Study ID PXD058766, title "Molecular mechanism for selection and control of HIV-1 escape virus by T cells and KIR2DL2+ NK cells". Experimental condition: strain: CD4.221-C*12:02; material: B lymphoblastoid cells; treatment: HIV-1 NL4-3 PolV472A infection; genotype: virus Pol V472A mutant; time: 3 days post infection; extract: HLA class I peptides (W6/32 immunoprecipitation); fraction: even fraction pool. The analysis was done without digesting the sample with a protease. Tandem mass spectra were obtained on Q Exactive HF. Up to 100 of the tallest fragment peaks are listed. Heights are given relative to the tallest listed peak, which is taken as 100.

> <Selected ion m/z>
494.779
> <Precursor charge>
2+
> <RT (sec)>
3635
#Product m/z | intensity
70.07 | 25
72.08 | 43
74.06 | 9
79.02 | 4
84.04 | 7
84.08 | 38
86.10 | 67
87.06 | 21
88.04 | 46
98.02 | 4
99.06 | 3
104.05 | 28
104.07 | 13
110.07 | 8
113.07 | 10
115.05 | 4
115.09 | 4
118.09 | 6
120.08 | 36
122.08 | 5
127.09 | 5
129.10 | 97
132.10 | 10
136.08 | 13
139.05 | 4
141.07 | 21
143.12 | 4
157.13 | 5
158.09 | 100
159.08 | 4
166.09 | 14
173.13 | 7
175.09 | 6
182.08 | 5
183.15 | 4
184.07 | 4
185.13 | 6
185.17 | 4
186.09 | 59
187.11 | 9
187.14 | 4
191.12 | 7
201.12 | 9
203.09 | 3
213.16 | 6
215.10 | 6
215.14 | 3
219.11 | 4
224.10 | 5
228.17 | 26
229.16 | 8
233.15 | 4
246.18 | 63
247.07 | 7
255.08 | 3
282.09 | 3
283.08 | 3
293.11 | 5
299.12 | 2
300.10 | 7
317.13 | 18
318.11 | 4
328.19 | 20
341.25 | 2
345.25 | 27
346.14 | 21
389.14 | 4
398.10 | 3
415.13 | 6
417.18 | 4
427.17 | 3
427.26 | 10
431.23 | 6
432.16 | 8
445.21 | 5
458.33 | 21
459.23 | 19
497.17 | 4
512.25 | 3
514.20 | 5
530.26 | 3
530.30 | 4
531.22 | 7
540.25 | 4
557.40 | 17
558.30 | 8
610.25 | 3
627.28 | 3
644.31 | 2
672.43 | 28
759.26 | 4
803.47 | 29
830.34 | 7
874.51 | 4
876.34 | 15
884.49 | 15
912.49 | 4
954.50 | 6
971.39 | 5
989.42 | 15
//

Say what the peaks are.
a2 = 158.09, Imm-L/I = 86.10, y2 = 246.18, b2 = 186.09, Imm-D = 88.04, Imm-V = 72.08, Imm-K-NH3 = 84.08, y7 = 803.47, Imm-M = 104.05, y6 = 672.43, y3 = 345.25, y2-H2O = 228.17, a1 = 87.06, y4 = 458.33, MDV internal = 346.14, DVI internal = 328.19, MDVI internal = 459.23, b3 = 317.13, y5 = 557.40, DVIV internal = 427.26, DV-CO internal = 187.11, b4 = 432.16, y2-NH3 = 229.16, MD internal = 247.07, b3-NH3 = 300.10, b5 = 531.22, AM-CO internal = 175.09, y1 = 118.09, DV internal = 215.10, b4-NH3 = 415.13, VI internal = 213.16, b5-NH3 = 514.20, VI-CO internal = 185.17, AMDV internal = 417.18, AMD internal = 318.11, y8 = 874.51, b6-NH3 = 627.28, AM internal = 203.09, IVK internal = 341.25, b6 = 644.31, b3-H2O = 299.12

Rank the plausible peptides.
NAMDVIVKV (very strong, 99%)